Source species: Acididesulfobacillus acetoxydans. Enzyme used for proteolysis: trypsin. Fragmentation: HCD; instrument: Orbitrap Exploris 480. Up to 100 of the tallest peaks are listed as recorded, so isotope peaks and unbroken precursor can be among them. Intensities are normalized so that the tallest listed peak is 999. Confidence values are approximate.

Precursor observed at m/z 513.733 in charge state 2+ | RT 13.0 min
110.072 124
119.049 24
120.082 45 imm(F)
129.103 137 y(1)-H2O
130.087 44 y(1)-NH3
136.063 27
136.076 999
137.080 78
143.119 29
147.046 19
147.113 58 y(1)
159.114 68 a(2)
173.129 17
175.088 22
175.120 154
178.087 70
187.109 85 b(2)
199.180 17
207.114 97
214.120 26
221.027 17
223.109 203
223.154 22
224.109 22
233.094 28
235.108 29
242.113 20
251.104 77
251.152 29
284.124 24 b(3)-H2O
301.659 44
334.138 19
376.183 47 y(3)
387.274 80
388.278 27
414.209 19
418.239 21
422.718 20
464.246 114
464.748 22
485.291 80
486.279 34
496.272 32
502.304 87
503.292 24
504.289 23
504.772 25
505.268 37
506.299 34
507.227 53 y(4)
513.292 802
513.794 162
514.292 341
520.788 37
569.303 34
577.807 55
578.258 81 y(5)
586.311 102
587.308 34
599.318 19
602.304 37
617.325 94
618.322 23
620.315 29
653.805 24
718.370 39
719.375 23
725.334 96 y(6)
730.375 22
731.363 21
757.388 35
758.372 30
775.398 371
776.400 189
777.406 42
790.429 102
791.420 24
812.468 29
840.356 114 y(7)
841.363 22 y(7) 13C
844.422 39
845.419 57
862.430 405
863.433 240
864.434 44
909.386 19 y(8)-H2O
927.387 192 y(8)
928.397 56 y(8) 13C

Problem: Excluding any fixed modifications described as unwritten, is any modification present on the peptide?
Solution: Nope.

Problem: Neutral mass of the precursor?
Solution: 1025.451 Da = 2 × (m/z − 1.00728).

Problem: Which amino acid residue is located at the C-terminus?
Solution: Lysine, symbol K.

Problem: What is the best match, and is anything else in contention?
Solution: VSDFAMNDK
Confidence: very strong